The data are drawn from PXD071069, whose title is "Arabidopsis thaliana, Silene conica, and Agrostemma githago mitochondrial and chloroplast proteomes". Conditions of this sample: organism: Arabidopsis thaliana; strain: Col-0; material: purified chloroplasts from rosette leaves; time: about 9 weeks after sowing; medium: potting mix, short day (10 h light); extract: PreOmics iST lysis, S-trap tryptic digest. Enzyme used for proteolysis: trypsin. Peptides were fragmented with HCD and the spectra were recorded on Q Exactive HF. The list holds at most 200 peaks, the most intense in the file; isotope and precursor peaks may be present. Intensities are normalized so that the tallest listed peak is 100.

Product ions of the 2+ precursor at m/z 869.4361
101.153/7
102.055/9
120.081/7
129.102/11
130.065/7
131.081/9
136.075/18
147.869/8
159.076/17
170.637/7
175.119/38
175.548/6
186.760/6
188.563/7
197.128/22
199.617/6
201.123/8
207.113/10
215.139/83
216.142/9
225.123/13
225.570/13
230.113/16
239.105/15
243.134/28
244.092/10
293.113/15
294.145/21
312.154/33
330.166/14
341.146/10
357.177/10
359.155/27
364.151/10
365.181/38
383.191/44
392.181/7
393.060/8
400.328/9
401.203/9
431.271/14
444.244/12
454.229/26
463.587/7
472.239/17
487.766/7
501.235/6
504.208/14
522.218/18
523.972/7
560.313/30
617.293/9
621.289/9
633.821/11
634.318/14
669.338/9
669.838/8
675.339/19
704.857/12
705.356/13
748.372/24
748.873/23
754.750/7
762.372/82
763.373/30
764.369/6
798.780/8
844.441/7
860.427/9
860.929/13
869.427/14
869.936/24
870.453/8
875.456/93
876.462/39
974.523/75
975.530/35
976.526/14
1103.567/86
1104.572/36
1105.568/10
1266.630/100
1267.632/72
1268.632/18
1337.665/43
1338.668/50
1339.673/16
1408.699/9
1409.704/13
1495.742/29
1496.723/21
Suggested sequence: EISAAYEVLSDEQKR 0.99
Modified residues: none | Share of listed intensity explained: 78% | Bonds covered: 12 of 14 | Measured neutral mass: 1736.858 Da
Peak assignments: 175.119 (y(1)) | 431.271 (y(3)) | 560.313 (y(4)) | 675.339 (y(5)) | 762.372 (y(6)) | 875.456 (y(7)) | 974.523 (y(8)) | 487.766 (y(8)++) | 1103.567 (y(9)) | 1266.630 (y(10)) | 633.821 (y(10)++) | 1337.665 (y(11)) | 669.338 (y(11)++) | 1408.699 (y(12)) | 704.857 (y(12)++) | 1495.742 (y(13)) | 748.372 (y(13)++) | 243.134 (b(2)) | 330.166 (b(3)) | 401.203 (b(4)) | 472.239 (b(5)) | 225.123 (b(2)-H2O) | 312.154 (b(3)-H2O) | 383.191 (b(4)-H2O) | 454.229 (b(5)-H2O) | 617.293 (b(6)-H2O) | 102.055 (a(1)) | 215.139 (a(2)) | 444.244 (a(5)) | 860.427 (precursor-H2O++) | 860.929 (precursor-NH3++) | 131.081 (internal SA-CO) | 159.076 (internal SA) | 201.123 (internal IS) | 230.113 (internal SAA) | 293.113 (internal YE) | 364.151 (internal AYE) | 392.181 (internal YEV) | 136.075 (Y immonium) | 216.142 (a(2) M+1) | 634.318 (y(10)++ M+1) | 669.838 (y(11)++ M+1) | 705.356 (y(12)++ M+1) | 748.873 (y(13)++ M+1) | 763.373 (y(6) M+1) | 876.462 (y(7) M+1) | 975.530 (y(8) M+1) | 976.526 (y(8) M+2) | 1104.572 (y(9) M+1) | 1105.568 (y(9) M+2) | 1267.632 (y(10) M+1) | 1268.632 (y(10) M+2) | 1338.668 (y(11) M+1) | 1339.673 (y(11) M+2) | 1409.704 (y(12) M+1)